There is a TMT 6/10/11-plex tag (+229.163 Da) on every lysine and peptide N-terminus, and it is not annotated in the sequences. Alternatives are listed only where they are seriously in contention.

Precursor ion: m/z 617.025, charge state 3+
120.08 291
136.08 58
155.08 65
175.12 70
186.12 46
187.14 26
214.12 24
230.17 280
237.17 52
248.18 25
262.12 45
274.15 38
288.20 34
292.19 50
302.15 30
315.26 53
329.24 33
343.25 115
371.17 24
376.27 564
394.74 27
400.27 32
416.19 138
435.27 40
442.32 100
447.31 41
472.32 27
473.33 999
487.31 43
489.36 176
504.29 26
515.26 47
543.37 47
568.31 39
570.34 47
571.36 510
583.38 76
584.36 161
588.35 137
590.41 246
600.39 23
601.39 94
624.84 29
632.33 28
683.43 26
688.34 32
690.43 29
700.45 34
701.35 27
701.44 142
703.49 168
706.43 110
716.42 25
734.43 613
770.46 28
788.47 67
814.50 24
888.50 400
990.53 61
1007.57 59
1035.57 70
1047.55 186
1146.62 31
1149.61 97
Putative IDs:
1. IVEYPGFNVQPK, 99%
Cleavages seen: 10 of 11
Protein: Zinc finger CCHC domain-containing protein 8 homolog (CG4622, Q2PE14)
Organism: Drosophila melanogaster
Precursor neutral mass: 1848.053 Da
Peaks accounted for:
| m/z | ion |
|---|---|
| 120.08 | imm. F |
| 136.08 | imm. Y |
| 155.08 | PG internal |
| 186.12 | NV-CO internal |
| 214.12 | NV internal |
| 230.17 | intact tag |
| 237.17 | y2++ |
| 262.12 | FN internal |
| 302.15 | PGF internal |
| 315.26 | a1 |
| 343.25 | b1 |
| 376.27 | y1 |
| 416.19 | PGFN internal |
| 442.32 | b2 |
| 473.33 | y2 |
| 515.26 | PGFNV internal |
| 543.37 | a3 |
| 571.36 | b3 |
| 583.38 | y3-H2O |
| 584.36 | y3-NH3 |
| 601.39 | y3 |
| 683.43 | y4-NH3 |
| 700.45 | y4 |
| 706.43 | a4 |
| 716.42 | b4-H2O |
| 734.43 | b4 |
| 814.50 | y5 |
| 888.50 | b6 |
| 1007.57 | a7 |
| 1035.57 | b7 |
| 1149.61 | b8 |

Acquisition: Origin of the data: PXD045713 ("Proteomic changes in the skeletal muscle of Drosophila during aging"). The biological source of the sample is Drosophila melanogaster. Experimental condition: run type: fraction series; strain: w1118; material: thorax (skeletal muscle), male; mixed conditions: age 1 week and 8 weeks; fraction: 2. The proteins underwent trypsin digestion. Mass spectrometer: Orbitrap Fusion. Fragmentation method: HCD.